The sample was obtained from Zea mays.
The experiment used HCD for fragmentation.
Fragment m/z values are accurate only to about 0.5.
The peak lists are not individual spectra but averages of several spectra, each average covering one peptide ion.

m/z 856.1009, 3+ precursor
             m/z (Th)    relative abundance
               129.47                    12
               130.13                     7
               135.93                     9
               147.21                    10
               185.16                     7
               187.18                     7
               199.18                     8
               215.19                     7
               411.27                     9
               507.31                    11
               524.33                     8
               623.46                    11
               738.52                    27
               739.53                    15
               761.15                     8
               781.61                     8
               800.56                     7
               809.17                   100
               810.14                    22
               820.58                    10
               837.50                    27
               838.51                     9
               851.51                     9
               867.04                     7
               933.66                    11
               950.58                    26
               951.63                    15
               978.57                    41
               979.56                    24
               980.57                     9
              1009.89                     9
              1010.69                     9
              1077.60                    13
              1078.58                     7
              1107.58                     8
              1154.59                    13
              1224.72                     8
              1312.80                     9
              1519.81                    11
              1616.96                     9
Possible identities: {"HSN(+0.98)ALVDVLPPEADSSISLLGSSEK": "high, 99%"}
Modifications: deamidation on N3 | Elemental formula: C110H180N28O42 | Calculated monoisotopic mass: 2565.2810 Da | Bonds covered: 12 of 24
Assignments:
| m/z | ion |
|---|---|
| 809.17 | y(16)++ |
| 738.52 | b(7)+ |
| 837.50 | b(8)+ |
| 950.58 | b(9)+ |
| 739.53 | b(7)+ isotope |
| 951.63 | b(9)+ isotope |
| 933.66 | y(9)+ |
| 507.31 | y(5)+ |
| 1519.81 | y(15)+ |
| 623.46 | b(6)+ |
| 147.21 | y(1)+ |
| 820.58 | y(8)+ |
| 838.51 | b(8)+ isotope |
| 1616.96 | y(16)+ |
| 411.27 | b(4)+ |
| 1107.58 | y(11)+ |
| 524.33 | b(5)+ |
| 130.13 | y(1)-NH3+ |